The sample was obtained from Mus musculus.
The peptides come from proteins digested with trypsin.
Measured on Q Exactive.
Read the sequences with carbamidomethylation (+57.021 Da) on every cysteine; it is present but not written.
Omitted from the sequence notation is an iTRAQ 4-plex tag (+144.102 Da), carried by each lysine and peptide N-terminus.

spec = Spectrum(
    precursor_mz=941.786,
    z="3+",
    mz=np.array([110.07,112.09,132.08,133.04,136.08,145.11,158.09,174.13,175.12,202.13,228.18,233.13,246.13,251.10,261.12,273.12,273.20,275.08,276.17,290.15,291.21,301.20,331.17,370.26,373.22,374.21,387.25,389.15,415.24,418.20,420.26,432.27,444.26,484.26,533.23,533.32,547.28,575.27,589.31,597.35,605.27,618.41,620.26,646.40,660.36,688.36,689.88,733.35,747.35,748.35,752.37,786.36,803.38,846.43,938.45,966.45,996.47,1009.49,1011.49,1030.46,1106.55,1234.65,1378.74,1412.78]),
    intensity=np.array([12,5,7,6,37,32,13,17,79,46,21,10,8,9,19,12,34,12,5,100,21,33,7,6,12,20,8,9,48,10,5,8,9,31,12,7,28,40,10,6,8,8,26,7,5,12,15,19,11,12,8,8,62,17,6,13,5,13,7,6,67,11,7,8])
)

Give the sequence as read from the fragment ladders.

For the precursor at m/z 941.786 in charge state 3+, the neutral mass is 2822.336 Da.

y series, C-terminal end first, starting from the mass of water plus a proton (19.018):
y1 175.12: +156.10 = R
y2 290.15: +115.03 = D
y? 533.23: +243.08 = a gap, perhaps D + Q, or E + N
y? 620.26: +87.03 = S
y? 733.35: +113.09 = L/I
y? 846.43: +113.08 = L/I
y? 1009.49: +163.06 = Y
y? 1106.55: +97.06 = P
y? 1378.74: +272.19 = K(+144.10)
Remaining mass between the last y ion and MH+: 1444.60 = a stretch of undetermined residues

From the N-terminus, the b series, with one proton (1.007) as its origin:
b1 202.13: +201.12 = G with the terminal +144.10
b2 301.20: +99.07 = V
b3 415.24: +114.04 = N
b4 575.27: +160.03 = C(+57.02)
b5 688.36: +113.09 = L/I
b6 803.38: +115.02 = D
b7 966.45: +163.07 = Y

Across the two ladders, b 966.45 to the complement of y 1378.74: 479.16 = a stretch of undetermined residues

Sequence with mass gaps: GVNCLDY[479.16 Da]KPYLLS[243.08 Da]DR. L is written for L/I.

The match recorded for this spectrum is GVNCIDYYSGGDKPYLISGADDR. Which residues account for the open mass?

479.16 Da is YSGGD, whose residues add up to 479.165.
243.08 Da is GAD, whose residues add up to 243.086.
Its calculated mass is 2822.342 Da, and the precursor gives 2822.336.

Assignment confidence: 0.99
Assigned peaks: 290.15 = y2, 175.12 = y1, 1106.55 = y10, 803.38 = b6, 415.24 = b3, 202.13 = b1, 575.27 = b4, 136.08 = imm. Y, 273.20 = a2, 301.20 = b2, 145.11 = whole tag, 547.28 = a4, 620.26 = y6, 374.21 = PYL internal, 261.12 = PY internal, 733.35 = y7, 846.43 = y8, 174.13 = a1, 689.88 = y11 2+, 1009.49 = y9, 966.45 = b7, 158.09 = y1-NH3, 688.36 = b5, 533.23 = y5, 273.12 = y2-NH3, 275.08 = NC internal, 233.13 = PY-CO internal, 389.15 = CID internal, 251.10 = YS internal, 786.36 = b6-NH3, 387.25 = a3, 1378.74 = y11, 533.32 = KPY internal, 646.40 = KPYL internal, 133.04 = imm. C(cam), 938.45 = a7, 370.26 = KP internal, 660.36 = a5, 112.09 = imm. R-NH3